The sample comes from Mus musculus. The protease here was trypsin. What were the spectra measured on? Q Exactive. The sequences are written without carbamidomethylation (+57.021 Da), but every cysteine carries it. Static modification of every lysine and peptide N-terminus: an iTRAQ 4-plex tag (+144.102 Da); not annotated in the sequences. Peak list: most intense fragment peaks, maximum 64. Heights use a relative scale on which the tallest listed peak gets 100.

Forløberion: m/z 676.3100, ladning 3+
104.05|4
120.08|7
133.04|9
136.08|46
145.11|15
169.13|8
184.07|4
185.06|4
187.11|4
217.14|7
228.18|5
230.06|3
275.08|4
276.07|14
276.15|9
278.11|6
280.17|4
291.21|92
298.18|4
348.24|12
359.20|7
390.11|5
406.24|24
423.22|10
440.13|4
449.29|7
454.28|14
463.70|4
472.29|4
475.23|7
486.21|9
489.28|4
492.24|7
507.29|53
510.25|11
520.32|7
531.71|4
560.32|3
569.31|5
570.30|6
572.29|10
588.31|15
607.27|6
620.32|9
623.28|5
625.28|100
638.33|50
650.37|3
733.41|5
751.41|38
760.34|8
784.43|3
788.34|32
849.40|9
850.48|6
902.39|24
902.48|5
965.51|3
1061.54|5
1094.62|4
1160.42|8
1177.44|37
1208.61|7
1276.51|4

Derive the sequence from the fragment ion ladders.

The 3+ precursor at m/z 676.3100 corresponds to a neutral mass of 2025.908 Da.

For the y series, read from the C-terminus and start from water plus a proton (19.018):
y1 291.21: +272.19 = K(+144.10)
y2 406.24: +115.03 = D
y3 507.29: +101.05 = T
y4 638.33: +131.04 = M
y5 751.41: +113.08 = L/I
y6 850.48: +99.07 = V
y7 965.51: +115.03 = D
The gap from the last y ion to the whole peptide (MH+) is 1061.41, which corresponds to an unresolved gap

b fragments, read from the N-terminus, starting with one proton (1.007):
b1 276.15: +275.14 = M with the terminal +144.10
b2 423.22: +147.07 = F
b3 510.25: +87.03 = S
b4 625.28: +115.03 = D
b5 788.34: +163.06 = Y
b6 902.39: +114.05 = N
b8 1177.44: +275.05 = a gap that fits C(+57.02) + D (order open)
b9 1276.51: +99.07 = V

Between the cleavages of b 902.39 and y 965.51, by the precursor mass: 160.02 = C(+57.02)

This spectrum was matched to MFSDYNCDVLMTDK, which has a computed mass of 2025.909 Da. Note that the steps do not separate L from I.

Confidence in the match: near certain
Peak identities: {"625.28": "b4", "291.21": "y1", "507.29": "y3", "638.33": "y4", "136.08": "Y immonium", "751.41": "y5", "1177.44": "b8", "788.34": "b5", "406.24": "y2", "902.39": "b6", "145.11": "intact tag", "276.07": "int. CD", "510.25": "b3", "423.22": "b2", "133.04": "C(cam) immonium", "620.32": "y4-H2O", "276.15": "b1", "1160.42": "b8-NH3", "492.24": "b3-H2O", "120.08": "F immonium", "278.11": "int. YN", "850.48": "y6", "607.27": "b4-H2O", "390.11": "int. NCD", "733.41": "y5-H2O", "1276.51": "b9", "489.28": "y3-H2O", "104.05": "M immonium", "275.08": "int. NC", "965.51": "y7"}